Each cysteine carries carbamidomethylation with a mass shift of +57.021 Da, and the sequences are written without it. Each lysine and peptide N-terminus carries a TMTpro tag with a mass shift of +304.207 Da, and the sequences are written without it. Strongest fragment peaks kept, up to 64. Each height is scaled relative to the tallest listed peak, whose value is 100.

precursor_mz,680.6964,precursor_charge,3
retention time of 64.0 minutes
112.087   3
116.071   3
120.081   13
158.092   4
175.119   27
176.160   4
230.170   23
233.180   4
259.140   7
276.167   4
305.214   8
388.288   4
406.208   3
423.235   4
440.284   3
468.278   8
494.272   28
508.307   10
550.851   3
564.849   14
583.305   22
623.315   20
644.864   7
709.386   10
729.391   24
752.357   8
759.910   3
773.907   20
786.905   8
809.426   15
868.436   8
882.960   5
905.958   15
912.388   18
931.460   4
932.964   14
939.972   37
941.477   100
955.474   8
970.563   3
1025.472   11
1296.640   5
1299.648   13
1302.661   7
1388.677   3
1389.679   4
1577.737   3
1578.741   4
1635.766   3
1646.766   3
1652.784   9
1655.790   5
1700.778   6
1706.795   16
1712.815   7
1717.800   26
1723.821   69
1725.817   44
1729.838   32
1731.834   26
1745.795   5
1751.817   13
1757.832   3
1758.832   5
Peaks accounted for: y_1 +R at 175.119 | y_2 +T at 276.167 | y_3 +F at 423.235 | y_4 +A at 494.272 | y_5 +E at 623.315 | y_6 +E at 752.357 | y_7 +C at 912.388 | y_8 +I at 1025.472 | y_9²⁺ +K at 729.391 | y_10²⁺ +D at 786.905 | b_1 +Y at 468.278 | b_2 +D at 583.305 | b_3²⁺ +K at 508.307 | b_4²⁺ +I at 564.849 | b_5²⁺ +C at 644.864 | b_6²⁺ +E at 709.386 | b_7²⁺ +E at 773.907 | b_8²⁺ +A at 809.426 | b_9²⁺ +F at 882.960 | y_1-NH3 at 158.092 | y_2-NH3 at 259.140 | y_3-NH3 at 406.208 | a_1 at 440.284 | R-NH3 immonium at 112.087 | F immonium at 120.081 | tag ion at 305.214
What it could be:
1. YDKICEEAFTR (99%)
Precursor mass error: +1.5 ppm; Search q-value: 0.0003; Protein: 2-oxoglutarate dehydrogenase complex component E1 (Ogdh, Q60597); Residues: 562-572; Protein's organism: Mus musculus; Stretches of unproven order: none

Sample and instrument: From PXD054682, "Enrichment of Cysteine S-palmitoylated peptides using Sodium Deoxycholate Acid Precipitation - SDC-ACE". The study's record names Acyrthosiphon pisum and Mus musculus. Protein cleavage by trypsin. For these spectra the fragmentation method was HCD.